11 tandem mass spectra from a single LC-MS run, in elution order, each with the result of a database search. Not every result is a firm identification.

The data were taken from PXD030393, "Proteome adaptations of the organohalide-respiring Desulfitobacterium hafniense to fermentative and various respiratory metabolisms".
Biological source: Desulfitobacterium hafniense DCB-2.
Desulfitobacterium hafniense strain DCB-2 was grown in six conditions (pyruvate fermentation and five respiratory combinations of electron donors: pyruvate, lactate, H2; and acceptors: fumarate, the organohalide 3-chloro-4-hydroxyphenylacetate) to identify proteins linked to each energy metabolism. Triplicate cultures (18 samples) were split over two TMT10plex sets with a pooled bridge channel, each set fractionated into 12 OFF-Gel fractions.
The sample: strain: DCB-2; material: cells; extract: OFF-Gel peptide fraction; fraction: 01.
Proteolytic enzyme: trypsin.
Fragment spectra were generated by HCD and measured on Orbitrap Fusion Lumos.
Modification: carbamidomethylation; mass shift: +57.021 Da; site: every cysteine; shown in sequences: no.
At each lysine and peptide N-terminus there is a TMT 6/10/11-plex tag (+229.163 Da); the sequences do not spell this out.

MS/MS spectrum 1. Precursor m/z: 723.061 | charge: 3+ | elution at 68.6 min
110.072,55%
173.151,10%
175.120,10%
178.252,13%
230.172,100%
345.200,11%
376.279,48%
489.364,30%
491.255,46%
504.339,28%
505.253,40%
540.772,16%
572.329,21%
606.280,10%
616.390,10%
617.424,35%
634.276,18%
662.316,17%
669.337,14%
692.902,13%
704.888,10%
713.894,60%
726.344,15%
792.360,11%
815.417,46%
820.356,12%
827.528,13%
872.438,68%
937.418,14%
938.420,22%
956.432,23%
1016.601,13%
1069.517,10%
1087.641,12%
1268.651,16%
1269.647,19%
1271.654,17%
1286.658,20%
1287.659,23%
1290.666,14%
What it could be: {"INDQN[+0.9840]GHAAGDQVLQK": "90%", "INDQ[+0.9840]NGHAAGDQVLQK": "10%"}
Formula: C86[13C]8H153N25[15N]2O31
Share of listed intensity explained: 54%
Bonds covered: 11 of 15
Taxon: Desulfitobacterium hafniense
Observed mass: 2166.161 Da
Peak identities (top candidate): 110.072 immonium H; 230.172 tag ion; 376.279 y1; 504.339 y2; 505.253 b7++; 540.772 b8++; 572.329 b3; 617.424 y3; 662.316 b11++; 726.344 b12++; 815.417 b5; 827.528 y5-NH3; 872.438 b6; 1016.601 y7; 1087.641 y8

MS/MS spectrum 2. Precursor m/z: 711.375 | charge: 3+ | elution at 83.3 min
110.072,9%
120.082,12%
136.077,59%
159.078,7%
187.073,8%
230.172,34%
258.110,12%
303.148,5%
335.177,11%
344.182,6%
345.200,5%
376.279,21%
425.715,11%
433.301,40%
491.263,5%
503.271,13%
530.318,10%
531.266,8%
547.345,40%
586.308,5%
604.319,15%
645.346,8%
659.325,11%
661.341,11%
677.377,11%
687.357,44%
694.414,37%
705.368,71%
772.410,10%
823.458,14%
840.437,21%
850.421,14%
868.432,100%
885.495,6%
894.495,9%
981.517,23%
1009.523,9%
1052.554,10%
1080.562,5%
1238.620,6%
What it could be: {"SGETTYIAADAEFNGK": "99%"}
Formula: C88[13C]8H148N20[15N]2O32
Share of listed intensity explained: 86%
Bonds covered: 13 of 15
Taxon: Desulfitobacterium hafniense
Observed mass: 2131.103 Da
Peak identities: 120.082 immonium F; 136.077 immonium Y; 159.078 internal GE-CO; 187.073 internal GE; 230.172 tag ion; 258.110 internal AAD; 376.279 y1; 433.301 y2; 503.271 b3; 530.318 y3-NH3; 547.345 y3; 586.308 b4-H2O; 604.319 b4; 677.377 a5; 687.357 b5-H2O; 694.414 y4; 705.368 b5; 823.458 y5; 840.437 a6; 850.421 b6-H2O; 868.432 b6; 894.495 y6; 981.517 b7; 1009.523 y7; 1052.554 b8; 1080.562 y8; 1238.620 b10

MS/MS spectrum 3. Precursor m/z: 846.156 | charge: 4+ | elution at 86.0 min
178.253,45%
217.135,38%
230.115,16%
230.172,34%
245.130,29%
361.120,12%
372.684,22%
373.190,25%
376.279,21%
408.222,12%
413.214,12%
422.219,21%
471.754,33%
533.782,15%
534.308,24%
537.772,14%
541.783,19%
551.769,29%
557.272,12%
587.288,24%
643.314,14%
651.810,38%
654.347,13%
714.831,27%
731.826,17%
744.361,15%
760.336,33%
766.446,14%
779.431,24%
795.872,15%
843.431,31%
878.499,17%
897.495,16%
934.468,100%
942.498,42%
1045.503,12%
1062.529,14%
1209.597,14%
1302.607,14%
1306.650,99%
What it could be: {"EM[+15.9949]HTVVCAECGVETQVPFQPTSDRPVY": "80%", "EMH[+15.9949]TVVCAECGVETQVPFQPTSDRPVY": "15%"}
Taxon: Desulfitobacterium hafniense
Observed mass: 3380.595 Da
Peak identities (top candidate): 217.135 internal PF-CO; 230.115 internal TQ; 230.172 tag ion; 245.130 internal PF; 361.120 internal CAE; 372.684 b4++; 373.190 internal PFQ; 413.214 b5-H2O++; 422.219 b5++; 471.754 b6++; 534.308 y4; 551.769 b7++; 557.272 internal PTSDR; 587.288 b8++; 643.314 b3; 651.810 b9++; 731.826 b10++; 744.361 b4; 760.336 b11++; 779.431 b5-CH4SO; 843.431 b5; 878.499 b6-CH4SO; 934.468 y8; 942.498 b6; 1045.503 y9-NH3; 1062.529 y9; 1209.597 y10; 1302.607 b9; 1306.650 y11

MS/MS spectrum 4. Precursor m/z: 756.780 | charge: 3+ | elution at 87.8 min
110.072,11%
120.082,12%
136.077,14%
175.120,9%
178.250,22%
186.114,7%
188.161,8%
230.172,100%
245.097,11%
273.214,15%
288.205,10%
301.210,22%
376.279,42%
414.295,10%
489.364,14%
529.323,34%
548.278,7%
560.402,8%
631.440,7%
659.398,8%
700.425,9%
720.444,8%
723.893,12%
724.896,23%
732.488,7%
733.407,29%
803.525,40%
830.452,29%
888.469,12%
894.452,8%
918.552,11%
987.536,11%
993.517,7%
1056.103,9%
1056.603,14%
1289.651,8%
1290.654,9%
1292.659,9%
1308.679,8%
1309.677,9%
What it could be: {"ALDVSDYKN[+0.9840]ATAAIK": "99%"}
Formula: C93[13C]12H173N20[15N]3O31
Share of listed intensity explained: 64%
Bonds covered: 12 of 14
Taxon: Desulfitobacterium hafniense
Observed mass: 2267.318 Da
Peak identities: 136.077 immonium Y; 230.172 tag ion; 273.214 a1; 301.210 b1; 376.279 y1; 414.295 b2; 489.364 y2; 529.323 b3; 560.402 y3; 631.440 y4; 724.896 b9-NH3++; 732.488 y5; 733.407 b9++; 803.525 y6; 830.452 b6; 918.552 y7; 993.517 b7

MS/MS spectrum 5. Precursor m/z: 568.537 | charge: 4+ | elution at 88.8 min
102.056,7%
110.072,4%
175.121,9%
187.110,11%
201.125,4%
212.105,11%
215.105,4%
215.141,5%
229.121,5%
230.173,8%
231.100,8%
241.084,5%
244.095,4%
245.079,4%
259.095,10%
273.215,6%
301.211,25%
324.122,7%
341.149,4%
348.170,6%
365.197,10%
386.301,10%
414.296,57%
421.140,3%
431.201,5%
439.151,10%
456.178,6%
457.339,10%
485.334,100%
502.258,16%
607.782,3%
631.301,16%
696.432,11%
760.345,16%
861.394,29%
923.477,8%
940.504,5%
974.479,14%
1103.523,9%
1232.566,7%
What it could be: {"ALAPNEDVEELTEEHW[+3.9949]R": "90%"}
Formula: C95[13C]4H152N25[15N]O35
Share of listed intensity explained: 96%
Bonds covered: 14 of 16
Taxon: Desulfitobacterium hafniense
Observed mass: 2270.119 Da
Peak identities: 102.056 immonium E; 110.072 immonium H; 175.121 y1; 187.110 internal DV-CO; 201.125 internal VE-CO; 212.105 internal PN; 215.105 internal DV; 215.141 internal LT; 229.121 internal VE; 230.173 tag ion; 231.100 internal TE; 241.084 internal EE-H2O; 244.095 internal NE; 245.079 internal ED; 259.095 internal EE; 273.215 a1; 301.211 b1; 341.149 internal PNE; 348.170 y2-NH3; 365.197 y2; 386.301 a2; 414.296 b2; 431.201 y6++; 456.178 internal PNED; 457.339 a3; 485.334 b3; 502.258 y3; 607.782 y9-H2O++; 631.301 y4; 696.432 b5; 760.345 y5; 861.394 y6; 923.477 b7-NH3; 940.504 b7; 974.479 y7; 1103.523 y8; 1232.566 y9

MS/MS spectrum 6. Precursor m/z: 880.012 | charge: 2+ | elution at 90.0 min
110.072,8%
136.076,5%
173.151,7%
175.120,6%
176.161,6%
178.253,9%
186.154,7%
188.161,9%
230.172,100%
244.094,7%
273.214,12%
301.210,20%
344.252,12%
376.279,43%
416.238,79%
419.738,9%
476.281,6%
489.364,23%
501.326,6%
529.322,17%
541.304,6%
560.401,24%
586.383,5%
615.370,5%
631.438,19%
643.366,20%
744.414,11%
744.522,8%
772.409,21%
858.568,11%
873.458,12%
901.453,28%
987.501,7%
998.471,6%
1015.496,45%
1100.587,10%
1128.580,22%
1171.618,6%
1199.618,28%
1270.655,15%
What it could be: {"ADLNQ[+0.9840]ENLAALK": "99%"}
Formula: C71[13C]8H133N17[15N]2O25
Share of listed intensity explained: 86%
Bonds covered: 11 of 11
Taxon: Desulfitobacterium hafniense
Observed mass: 1758.009 Da
Peak identities: 230.172 tag ion; 244.094 internal NQ[+0.9840]; 273.214 a1; 301.210 b1; 376.279 y1; 416.238 b2; 489.364 y2; 501.326 a3; 529.322 b3; 560.401 y3; 615.370 a4; 631.438 y4; 643.366 b4; 744.414 a5; 744.522 y5; 772.409 b5; 858.568 y6; 873.458 a6; 901.453 b6; 987.501 a7; 998.471 b7-NH3; 1015.496 b7; 1100.587 a8; 1128.580 b8; 1171.618 a9; 1199.618 b9; 1270.655 b10

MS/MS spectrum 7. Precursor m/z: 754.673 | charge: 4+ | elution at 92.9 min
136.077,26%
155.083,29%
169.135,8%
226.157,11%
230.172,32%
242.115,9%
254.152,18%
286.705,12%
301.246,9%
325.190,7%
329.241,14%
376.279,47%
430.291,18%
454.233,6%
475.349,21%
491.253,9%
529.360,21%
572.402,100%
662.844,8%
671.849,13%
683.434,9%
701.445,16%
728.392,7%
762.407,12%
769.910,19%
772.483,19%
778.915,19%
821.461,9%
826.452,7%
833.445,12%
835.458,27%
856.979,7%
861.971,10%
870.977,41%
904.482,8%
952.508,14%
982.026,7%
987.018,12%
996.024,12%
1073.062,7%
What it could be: {"VTVP[+15.9949]AQDRDDLTLAYSPGVAEPVK": "50%", "other": "50%"}
Observed mass: 3014.663 Da
Peak identities: 136.077 immonium Y; 155.083 internal PG; 230.172 tag ion; 242.115 internal SPG; 254.152 internal PGV; 286.705 y3++; 301.246 a1; 325.190 internal PGVA; 329.241 b1; 376.279 y1; 430.291 b2; 454.233 internal PGVAE; 475.349 y2; 529.360 b3; 572.402 y3; 662.844 b10-H2O++; 671.849 b10++; 683.434 y4-H2O; 701.445 y4; 728.392 b11++; 769.910 b12-H2O++; 772.483 y5; 778.915 b12++; 826.452 b13-H2O++; 835.458 b13++; 861.971 b14-H2O++; 870.977 b14++; 952.508 b15++; 987.018 b16-H2O++; 996.024 b16++; 1073.062 b18++

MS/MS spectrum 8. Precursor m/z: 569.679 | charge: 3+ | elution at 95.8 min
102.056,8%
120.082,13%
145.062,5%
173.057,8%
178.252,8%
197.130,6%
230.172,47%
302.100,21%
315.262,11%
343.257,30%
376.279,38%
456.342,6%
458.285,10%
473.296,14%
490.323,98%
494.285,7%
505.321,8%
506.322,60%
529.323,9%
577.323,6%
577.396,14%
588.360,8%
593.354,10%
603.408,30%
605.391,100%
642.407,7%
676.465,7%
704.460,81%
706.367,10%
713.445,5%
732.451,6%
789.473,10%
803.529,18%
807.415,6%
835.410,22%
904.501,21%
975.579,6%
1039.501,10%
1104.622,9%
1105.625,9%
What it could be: {"IYVVVN[+0.9840]GEINK": "99%"}
Formula: C73[13C]8H133N15[15N]2O22
Share of listed intensity explained: 81%
Bonds covered: 10 of 10
Taxon: Desulfitobacterium hafniense
Observed mass: 1706.015 Da
Peak identities: 102.056 immonium E; 145.062 internal N[+0.9840]G-CO; 173.057 internal N[+0.9840]G; 230.172 tag ion; 302.100 internal N[+0.9840]GE; 315.262 a1; 343.257 b1; 376.279 y1; 473.296 y2-NH3; 490.323 y2; 506.322 b2; 577.396 a3; 603.408 y3; 605.391 b3; 676.465 a4; 704.460 b4; 732.451 y4; 789.473 y5; 803.529 b5; 904.501 y6; 975.579 b7; 1104.622 b8; 1105.625 b8 isotope

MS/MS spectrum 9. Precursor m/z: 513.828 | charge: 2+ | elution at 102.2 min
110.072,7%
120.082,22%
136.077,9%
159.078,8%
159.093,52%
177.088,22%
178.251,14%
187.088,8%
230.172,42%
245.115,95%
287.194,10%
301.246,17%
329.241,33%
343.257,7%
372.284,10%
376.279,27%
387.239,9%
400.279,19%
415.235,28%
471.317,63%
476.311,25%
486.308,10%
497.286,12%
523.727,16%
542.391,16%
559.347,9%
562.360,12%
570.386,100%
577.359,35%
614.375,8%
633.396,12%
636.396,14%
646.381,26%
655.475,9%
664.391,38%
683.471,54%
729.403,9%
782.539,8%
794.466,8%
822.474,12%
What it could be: {"GIAVIVPE": "98%"}
Formula: C45[13C]4H84N9[15N]O13
Share of listed intensity explained: 46%
Bonds covered: 6 of 7
Taxon: Desulfitobacterium hafniense
Observed mass: 1025.641 Da
Peak identities: 230.172 tag ion; 245.115 y2; 287.194 b1; 372.284 a2; 400.279 b2; 471.317 b3; 542.391 a4; 570.386 b4; 655.475 a5; 683.471 b5; 782.539 b6

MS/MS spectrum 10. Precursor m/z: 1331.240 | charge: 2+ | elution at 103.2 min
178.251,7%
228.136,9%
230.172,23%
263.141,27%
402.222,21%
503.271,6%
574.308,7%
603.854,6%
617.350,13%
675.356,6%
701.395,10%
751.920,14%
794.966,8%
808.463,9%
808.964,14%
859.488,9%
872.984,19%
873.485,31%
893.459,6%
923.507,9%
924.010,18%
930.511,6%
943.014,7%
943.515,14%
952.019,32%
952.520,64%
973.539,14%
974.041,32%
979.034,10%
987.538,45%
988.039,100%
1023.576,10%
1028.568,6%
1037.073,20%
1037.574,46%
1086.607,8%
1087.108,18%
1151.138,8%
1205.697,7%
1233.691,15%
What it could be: {"GDTATGGSKPATLETGAVVQVPF": "99%"}
Formula: C112[13C]8H195N27[15N]2O38
Share of listed intensity explained: 82%
Bonds covered: 15 of 22
Taxon: Desulfitobacterium hafniense
Observed mass: 2660.465 Da
Peak identities: 228.136 internal GAV; 230.172 tag ion; 263.141 y2; 402.222 b2; 503.271 b3; 574.308 b4; 675.356 b5; 701.395 b11++; 751.920 b12++; 808.463 b13++; 808.964 b13++ isotope; 872.984 b14++; 873.485 b14++ isotope; 923.507 b15++; 924.010 b15++ isotope; 943.014 b16-H2O++; 943.515 b16-H2O++ isotope; 952.019 b16++; 952.520 b16++ isotope; 987.538 b17++; 988.039 b17++ isotope; 1028.568 b18-NH3++; 1037.073 b18++; 1037.574 b18++ isotope; 1086.607 b19++; 1087.108 b19++ isotope; 1205.697 a9; 1233.691 b9

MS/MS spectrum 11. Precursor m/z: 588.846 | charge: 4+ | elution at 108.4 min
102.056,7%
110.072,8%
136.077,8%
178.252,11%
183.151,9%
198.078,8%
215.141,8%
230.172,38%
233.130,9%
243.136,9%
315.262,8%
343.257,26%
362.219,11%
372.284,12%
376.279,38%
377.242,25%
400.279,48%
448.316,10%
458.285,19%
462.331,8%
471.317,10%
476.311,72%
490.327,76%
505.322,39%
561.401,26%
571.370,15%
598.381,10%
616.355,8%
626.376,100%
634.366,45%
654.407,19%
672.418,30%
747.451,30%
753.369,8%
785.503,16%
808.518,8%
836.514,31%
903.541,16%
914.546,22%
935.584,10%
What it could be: {"GIPEPIVSEANLGVIEEK": "99%"}
Formula: C100[13C]8H180N22[15N]2O33
Share of listed intensity explained: 50%
Bonds covered: 9 of 17
Taxon: Desulfitobacterium hafniense
Observed mass: 2351.355 Da
Peak identities: 102.056 immonium E; 215.141 internal IE-CO; 230.172 tag ion; 243.136 internal IE; 372.284 a2; 376.279 y1; 400.279 b2; 505.322 y2; 598.381 a4; 616.355 y3-H2O; 626.376 b4; 634.366 y3; 747.451 y4; 808.518 a6; 836.514 b6; 903.541 y6; 935.584 b7